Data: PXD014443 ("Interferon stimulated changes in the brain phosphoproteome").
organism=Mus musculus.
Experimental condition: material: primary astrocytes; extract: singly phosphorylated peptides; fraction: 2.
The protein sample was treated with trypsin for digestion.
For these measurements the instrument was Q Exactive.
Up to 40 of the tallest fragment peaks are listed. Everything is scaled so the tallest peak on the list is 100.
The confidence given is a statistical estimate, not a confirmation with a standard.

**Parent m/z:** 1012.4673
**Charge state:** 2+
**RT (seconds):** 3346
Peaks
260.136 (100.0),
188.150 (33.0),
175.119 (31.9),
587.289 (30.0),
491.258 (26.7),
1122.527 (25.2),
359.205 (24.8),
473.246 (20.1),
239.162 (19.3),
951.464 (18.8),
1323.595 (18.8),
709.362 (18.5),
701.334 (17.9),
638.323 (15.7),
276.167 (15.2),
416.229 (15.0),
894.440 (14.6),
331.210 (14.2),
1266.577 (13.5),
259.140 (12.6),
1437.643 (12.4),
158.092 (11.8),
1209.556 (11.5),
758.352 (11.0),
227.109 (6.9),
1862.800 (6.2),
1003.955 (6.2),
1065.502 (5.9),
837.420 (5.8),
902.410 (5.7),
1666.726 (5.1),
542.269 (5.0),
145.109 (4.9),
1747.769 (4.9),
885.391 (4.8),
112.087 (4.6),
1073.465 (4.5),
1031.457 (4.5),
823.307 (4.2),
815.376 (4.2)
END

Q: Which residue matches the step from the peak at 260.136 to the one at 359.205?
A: For a gap of 99.069, the match is valine (V), with residue mass 99.068.

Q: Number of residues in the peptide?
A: A total of 21 residues.

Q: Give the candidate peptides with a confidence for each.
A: (itraq4)-DVGGNNGGSGNGGGAAFSQTR 99%

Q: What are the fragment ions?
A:
112.087	imm R-NH3
145.109	whole tag
158.092	y1-NH3
175.119	y1
259.140	y2-NH3
260.136	b1
276.167	y2
331.210	a2
359.205	b2
416.229	b3
473.246	b4
491.258	y4
587.289	b5
638.323	y5
701.334	b6
709.362	y6
758.352	b7
815.376	b8
837.420	y8
885.391	b9-NH3
894.440	y9
902.410	b9
951.464	y10
1003.955	prec-NH3^2
1065.502	y11
1073.465	b11
1122.527	y12
1209.556	y13
1266.577	y14
1323.595	y15
1437.643	y16
1747.769	y20-NH3

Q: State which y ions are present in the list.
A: y1, y2, y4, y5, y6, y8, y9, y10, y11, y12, y13, y14, y15 and y16.